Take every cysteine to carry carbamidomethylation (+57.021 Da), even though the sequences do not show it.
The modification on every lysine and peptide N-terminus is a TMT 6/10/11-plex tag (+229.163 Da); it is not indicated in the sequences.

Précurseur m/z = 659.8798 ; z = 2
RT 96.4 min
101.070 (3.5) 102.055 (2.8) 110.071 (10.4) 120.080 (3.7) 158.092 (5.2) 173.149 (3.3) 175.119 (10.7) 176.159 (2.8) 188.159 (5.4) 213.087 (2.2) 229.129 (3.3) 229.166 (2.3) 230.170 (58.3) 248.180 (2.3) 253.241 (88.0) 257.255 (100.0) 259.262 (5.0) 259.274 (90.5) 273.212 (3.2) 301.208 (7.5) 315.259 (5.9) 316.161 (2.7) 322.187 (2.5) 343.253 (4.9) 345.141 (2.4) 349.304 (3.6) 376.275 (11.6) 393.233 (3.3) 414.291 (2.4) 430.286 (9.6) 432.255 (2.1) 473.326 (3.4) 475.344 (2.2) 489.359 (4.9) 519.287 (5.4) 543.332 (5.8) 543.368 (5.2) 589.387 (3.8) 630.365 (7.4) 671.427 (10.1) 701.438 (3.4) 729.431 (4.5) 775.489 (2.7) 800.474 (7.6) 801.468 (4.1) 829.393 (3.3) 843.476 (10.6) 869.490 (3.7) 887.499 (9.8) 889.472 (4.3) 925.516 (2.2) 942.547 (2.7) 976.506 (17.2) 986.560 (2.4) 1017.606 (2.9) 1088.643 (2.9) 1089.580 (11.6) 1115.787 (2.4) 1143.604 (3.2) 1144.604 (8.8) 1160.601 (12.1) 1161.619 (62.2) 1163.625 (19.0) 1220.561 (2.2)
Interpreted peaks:
m/z 101.070: immonium Q
m/z 102.055: immonium E
m/z 158.092: y1-NH3
m/z 175.119: y1
m/z 229.129: y2-NH3
m/z 230.170: tag ion
m/z 315.259: a1
m/z 316.161: y3-NH3
m/z 343.253: b1
m/z 430.286: b2
m/z 432.255: y4
m/z 519.287: y5
m/z 543.368: b3
m/z 671.427: b4
m/z 800.474: b5
m/z 869.490: b6-H2O
m/z 887.499: b6
m/z 889.472: y8
m/z 976.506: y9
Proposed peptides:
- LSLQESVSAR | 99%
Molecular formula: C53[13C]4H100N15[15N]O19; Theoretical neutral mass: 1317.7455 Da; Mass error: -0.4 ppm; Matched intensity: 24%; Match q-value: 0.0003; From protein: Papilin (MGAL_10B083618, A0A8B6GNB5); Taxon: Mytilus galloprovincialis; Observed mass: 1317.745 Da; Stretches of unproven order: V7-A9
Another precursor seems to contribute: ALESVNVK [z=2] - y1 376.275, b2 414.291, y2 475.344, b3 543.332, y3 589.387, b4 630.365, b5 729.431, y5 775.489, b6 843.476, b7 942.547, y7 1017.606

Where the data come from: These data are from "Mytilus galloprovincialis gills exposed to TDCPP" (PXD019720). Taxonomy: Mytilus galloprovincialis. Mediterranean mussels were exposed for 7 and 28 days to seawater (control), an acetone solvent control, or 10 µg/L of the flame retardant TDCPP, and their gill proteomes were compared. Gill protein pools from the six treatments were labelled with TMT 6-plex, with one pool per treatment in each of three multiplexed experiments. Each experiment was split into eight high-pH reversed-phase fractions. Experimental condition: run type: fraction series; material: gills; mixed conditions: control, solvent control (acetone) and TDCPP 10 µg/L at 7 and 28 days; extract: high pH reversed-phase peptide fraction; fraction: fraction 4. The protease here was trypsin. Acquired on LTQ Orbitrap Elite.